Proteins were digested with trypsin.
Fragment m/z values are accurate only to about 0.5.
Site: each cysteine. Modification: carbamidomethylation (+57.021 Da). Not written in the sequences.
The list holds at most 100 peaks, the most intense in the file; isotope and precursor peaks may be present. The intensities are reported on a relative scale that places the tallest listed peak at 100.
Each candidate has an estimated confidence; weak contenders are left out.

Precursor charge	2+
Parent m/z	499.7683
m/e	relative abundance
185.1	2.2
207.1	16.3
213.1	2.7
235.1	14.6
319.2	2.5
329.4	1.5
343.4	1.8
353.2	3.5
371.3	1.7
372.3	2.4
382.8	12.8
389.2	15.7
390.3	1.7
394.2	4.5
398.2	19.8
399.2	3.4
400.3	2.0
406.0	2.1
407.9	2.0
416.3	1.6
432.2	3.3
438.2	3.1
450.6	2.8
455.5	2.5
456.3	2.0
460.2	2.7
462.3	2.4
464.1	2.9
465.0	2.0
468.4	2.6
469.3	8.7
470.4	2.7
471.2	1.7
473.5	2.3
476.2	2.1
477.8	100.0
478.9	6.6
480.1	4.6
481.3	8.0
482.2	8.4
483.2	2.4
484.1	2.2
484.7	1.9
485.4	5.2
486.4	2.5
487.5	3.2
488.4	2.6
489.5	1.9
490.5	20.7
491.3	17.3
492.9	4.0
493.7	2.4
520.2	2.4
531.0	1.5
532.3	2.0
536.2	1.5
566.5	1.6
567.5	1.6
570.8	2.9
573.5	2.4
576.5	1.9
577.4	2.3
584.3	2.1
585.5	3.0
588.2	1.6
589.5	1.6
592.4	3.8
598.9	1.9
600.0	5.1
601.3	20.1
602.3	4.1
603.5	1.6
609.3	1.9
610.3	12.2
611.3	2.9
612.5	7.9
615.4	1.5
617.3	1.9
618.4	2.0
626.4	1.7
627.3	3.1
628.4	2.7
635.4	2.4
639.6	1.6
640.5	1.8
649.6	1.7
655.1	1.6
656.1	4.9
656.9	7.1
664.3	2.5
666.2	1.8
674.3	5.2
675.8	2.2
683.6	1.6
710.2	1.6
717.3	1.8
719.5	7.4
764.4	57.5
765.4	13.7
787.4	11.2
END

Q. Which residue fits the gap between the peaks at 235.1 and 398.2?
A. The step is 163.1; tyrosine (Y) has residue mass 163.1 and matches it.

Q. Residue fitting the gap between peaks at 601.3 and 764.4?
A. The step is 163.1; tyrosine (Y) has residue mass 163.1 and matches it.

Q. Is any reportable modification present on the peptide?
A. None to report.

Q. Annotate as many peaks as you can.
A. 207.1 a2+, 235.1 b2+, 382.8 y6++, 389.2 y3+, 390.3 y3+ iso1, 398.2 b3+, 399.2 b3+ iso1, 490.5 p-H2O++, 584.3 y5-NH3+, 592.4 b5-H2O+, 601.3 y5+, 602.3 y5+ iso1, 610.3 b5+, 611.3 b5+ iso1, 764.4 y6+, 765.4 y6+ iso1

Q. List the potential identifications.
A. SFYVINQK, 95%

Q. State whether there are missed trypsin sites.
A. It has none.

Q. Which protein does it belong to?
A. T-complex protein 1 subunit zeta (CGI_10004395, K1PXN5), residues 288 to 295; the same sequence is also encoded elsewhere (other genes: 1).

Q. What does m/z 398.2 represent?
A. m/z 398.2 represents b3+, namely the first 3 residues (SFY), charge 1+.